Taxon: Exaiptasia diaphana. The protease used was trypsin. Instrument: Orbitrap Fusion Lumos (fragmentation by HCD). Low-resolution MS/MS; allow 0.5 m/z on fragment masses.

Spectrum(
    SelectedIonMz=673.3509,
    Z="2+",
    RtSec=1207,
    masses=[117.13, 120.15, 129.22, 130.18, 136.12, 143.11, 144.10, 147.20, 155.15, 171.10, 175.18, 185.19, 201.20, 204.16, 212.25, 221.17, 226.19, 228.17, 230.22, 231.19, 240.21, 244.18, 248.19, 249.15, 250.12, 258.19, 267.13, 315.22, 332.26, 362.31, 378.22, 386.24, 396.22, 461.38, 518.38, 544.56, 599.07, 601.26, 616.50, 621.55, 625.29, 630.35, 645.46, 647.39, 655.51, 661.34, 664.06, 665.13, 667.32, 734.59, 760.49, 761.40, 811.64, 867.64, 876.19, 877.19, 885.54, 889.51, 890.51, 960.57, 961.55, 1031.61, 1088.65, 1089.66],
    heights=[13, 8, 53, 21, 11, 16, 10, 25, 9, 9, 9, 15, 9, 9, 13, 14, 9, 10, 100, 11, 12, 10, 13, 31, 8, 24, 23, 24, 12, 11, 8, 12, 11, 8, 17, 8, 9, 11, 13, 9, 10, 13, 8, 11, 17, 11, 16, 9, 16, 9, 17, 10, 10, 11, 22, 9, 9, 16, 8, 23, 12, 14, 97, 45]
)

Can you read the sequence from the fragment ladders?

The precursor sits at m/z 673.3509 with charge 2+, so the neutral mass is 1344.687 Da.

From the C-terminus, the y series, with water plus one proton (19.018) as its origin:
y1 147.20: +128.18 = K/Q
y2 204.16: +56.96 = G
y3 332.26: +128.10 = K/Q
y4 461.38: +129.12 = E
y5 518.38: +57.00 = G
y6 647.39: +129.01 = E
y7 760.49: +113.10 = L/I
y8 889.51: +129.02 = E
y9 960.57: +71.06 = A
y10 1031.61: +71.04 = A
y11 1088.65: +57.04 = G
Beyond the last y ion, up to the whole peptide (MH+): 257.04 = a mass that would fit A + W, or C(+57.02) + P, or E + K/Q, or R + T

b series (read from the N-terminus; start 1.007, a proton):
b2 258.19: +257.18 = a mass that would fit A + W, or C(+57.02) + P, or E + K/Q, or R + T
b3 315.22: +57.03 = G
b4 386.24: +71.02 = A
b ion 885.54: +499.30 = a gap that this step does not resolve

What the steps support is [257.18 Da]GAAELEGE(K/Q)G(K/Q); they leave the rest open. Each L may be isoleucine.

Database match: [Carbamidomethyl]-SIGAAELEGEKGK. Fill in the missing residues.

- [Carbamidomethyl]-SI: calculated 257.138, observed 257.18
Total: 1344.689 Da calculated, 1344.687 Da from the precursor.

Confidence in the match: high, 85%
Ions assigned: 147.20 is y1 | 204.16 is y2 | 332.26 is y3 | 461.38 is y4 | 518.38 is y5 | 647.39 is y6 | 760.49 is y7 | 889.51 is y8 | 960.57 is y9 | 1031.61 is y10 | 1088.65 is y11 | 258.19 is b2 | 315.22 is b3 | 386.24 is b4 | 885.54 is b9 | 129.22 is y1-H2O | 630.35 is y6-NH3 | 240.21 is b2-H2O | 117.13 is a1 | 230.22 is a2 | 761.40 is y7 13C | 890.51 is y8 13C | 961.55 is y9 13C | 1089.66 is y11 13C